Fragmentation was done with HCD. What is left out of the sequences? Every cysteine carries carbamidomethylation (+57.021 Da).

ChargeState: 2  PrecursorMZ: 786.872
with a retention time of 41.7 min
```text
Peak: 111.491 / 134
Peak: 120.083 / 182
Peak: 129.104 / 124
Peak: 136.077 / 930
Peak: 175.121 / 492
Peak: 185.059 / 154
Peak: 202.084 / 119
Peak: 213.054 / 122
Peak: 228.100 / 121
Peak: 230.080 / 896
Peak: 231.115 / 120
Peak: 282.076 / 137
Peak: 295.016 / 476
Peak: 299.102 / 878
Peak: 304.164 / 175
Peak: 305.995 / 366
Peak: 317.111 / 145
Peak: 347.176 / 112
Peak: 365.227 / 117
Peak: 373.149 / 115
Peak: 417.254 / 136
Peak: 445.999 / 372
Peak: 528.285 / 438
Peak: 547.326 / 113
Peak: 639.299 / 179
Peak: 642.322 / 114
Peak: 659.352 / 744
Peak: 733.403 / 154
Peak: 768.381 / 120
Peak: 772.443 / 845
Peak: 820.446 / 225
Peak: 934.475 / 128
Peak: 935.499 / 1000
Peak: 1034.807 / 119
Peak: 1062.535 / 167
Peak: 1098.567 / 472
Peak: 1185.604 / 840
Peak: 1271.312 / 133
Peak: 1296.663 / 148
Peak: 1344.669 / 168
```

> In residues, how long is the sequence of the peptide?
It contains 13 residues.

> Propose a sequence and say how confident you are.
NDSASYYLNQLER, almost certain, 99%

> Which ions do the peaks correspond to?
136.077 (immonium Y), 175.121 (y1), 202.084 (a2), 213.054 (b2-NH3), 230.080 (b2), 299.102 (b3-H2O), 304.164 (y2), 317.111 (b3), 417.254 (y3), 528.285 (y4-NH3), 642.322 (y5-NH3), 659.352 (y5), 772.443 (y6), 935.499 (y7), 1098.567 (y8), 1185.604 (y9)

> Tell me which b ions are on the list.
b2 and b3.

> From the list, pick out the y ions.
y1, y2, y3, y5, y6, y7, y8 and y9.

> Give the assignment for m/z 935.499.
Peak at m/z 935.499, assigned y7: the last 7 residues (YLNQLER), charge 1+.